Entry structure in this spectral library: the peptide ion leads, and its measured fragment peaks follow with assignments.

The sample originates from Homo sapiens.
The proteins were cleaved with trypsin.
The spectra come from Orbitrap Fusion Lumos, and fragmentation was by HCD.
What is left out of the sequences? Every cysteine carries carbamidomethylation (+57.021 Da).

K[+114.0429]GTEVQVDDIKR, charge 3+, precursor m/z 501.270
129.102 26
136.743 10
141.102 15
147.112 12
147.961 28
148.059 17
172.353 13
173.931 10
175.119 32 y1
178.213 100
203.103 16
215.138 16
222.843 13
244.128 22
300.162 15 b2
320.107 19
323.682 23 y5 2+
358.224 19
383.196 14
416.296 17 y3
457.585 17
482.266 20
485.267 16
530.257 19 b4
531.330 34 y4
584.315 28
629.325 38 b5
646.351 90 y5
683.388 33
694.376 18
745.419 68 y6
761.392 23
856.442 29 b7
873.484 28 y7
Reliability: 99%

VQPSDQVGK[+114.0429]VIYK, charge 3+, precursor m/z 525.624
147.112 17 y1
176.484 13
178.219 87
197.166 19
207.640 13
211.107 15 b2-NH3
228.134 45 b2
232.141 23
300.121 18 internal-PSD
310.175 20 y2
312.277 14
319.206 28
335.069 14
347.167 17
428.177 29 internal-QPSD
522.335 15 y4
527.249 32 b5
540.353 31
589.295 20
637.404 54
656.336 18
665.863 20 y11-NH3 2+
666.850 18
674.368 100 y11 2+
726.417 39
738.453 40
790.428 15
808.446 38
821.484 55 y6
920.566 21 y7
1072.405 18
1250.679 18 y10
1477.574 15
Reliability: 99%